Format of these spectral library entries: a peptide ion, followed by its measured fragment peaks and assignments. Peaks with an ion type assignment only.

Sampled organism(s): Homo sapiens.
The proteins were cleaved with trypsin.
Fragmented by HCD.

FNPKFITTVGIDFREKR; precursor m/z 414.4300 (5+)
120.08(403) [F immonium]
143.12(98) [int(GI-CO)]
171.11(13) [int(GI)]
175.12(174) [y1]
226.16(32) [int(PK)]
234.12(31) [a2]
245.09(79) [b2-NH3]
262.12(200) [b2]
303.22(179) [y2]
321.85(21) [y7+++]
359.70(117) [y5-NH3++]
368.22(555) [y5++]
425.73(333) [y6++]
466.26(28) [b8-H2O++]
482.27(95) [y7++]
501.78(37) [y8-H2O++]
510.78(999) [y8++]
560.32(126) [y9++]
610.84(28) [y10++]
611.35(29) [y10++ isotope]
634.34(35) [b5]
688.40(38) [int(PKFITT)]
747.43(27) [b6]
830.47(33) [b7-H2O]
848.47(22) [b7]
Conf.: 0.90

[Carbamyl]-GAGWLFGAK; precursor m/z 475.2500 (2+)
120.08(793) [F immonium]
129.07(178) [int(AG)]
129.10(452) [y1-H2O]
130.09(240) [y1-NH3]
144.08(102) [a2]
147.11(384) [y1]
159.09(658) [W immonium]
172.07(411) [b2]
201.12(75) [y2-NH3]
216.11(211) [int(GW-CO)]
218.15(141) [y2]
229.09(294) [b3]
244.11(429) [int(GW)]
275.17(638) [y3]
315.15(82) [int(AGW)]
318.18(144) [int(LFG)]
352.69(93) [y6-NH3++]
357.19(109) [int(GWL)]
387.18(91) [a4]
415.17(85) [b4]
422.24(922) [y4]
535.32(999) [y5]
721.41(344) [y6]
778.43(755) [y7]
849.46(126) [y8]
Conf.: 0.99

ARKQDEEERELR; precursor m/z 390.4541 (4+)
157.11(77) [y1-H2O]
158.09(140) [y1-NH3]
175.12(684) [y1]
178.62(88) [b3++]
211.12(679) [b2-NH3]
217.08(90) [int(DE-CO)]
228.15(473) [b2]
234.14(146) [b4-NH3++]
242.65(190) [b4++]
245.08(90) [int(DE)]
285.20(289) [int(RK)]
287.18(240) [y4++]
288.20(726) [y2]
291.65(168) [b5-NH3++]
300.17(140) [b5++]
342.69(115) [y5-H2O++]
351.70(999) [y5++]
356.24(520) [b3]
385.95(130) [precursor-H2O++++]
386.20(384) [precursor-NH3++++]
386.45(348) [precursor-NH3++++ isotope]
399.24(99) [y3-H2O]
407.21(216) [y6-H2O++]
415.19(71) [int(EER)]
416.22(729) [y6++]
417.25(264) [y3]
471.73(381) [y7-H2O++]
480.74(898) [y7++]
496.59(85) [y11+++]
529.75(90) [y8-NH3++]
538.25(698) [y8++]
556.32(175) [y4-NH3]
582.30(130) [b5-NH3]
593.77(249) [y9-NH3++]
599.33(93) [b5]
602.29(87) [y9++]
685.37(126) [y5-NH3]
814.41(118) [y6-NH3]
Conf.: 0.99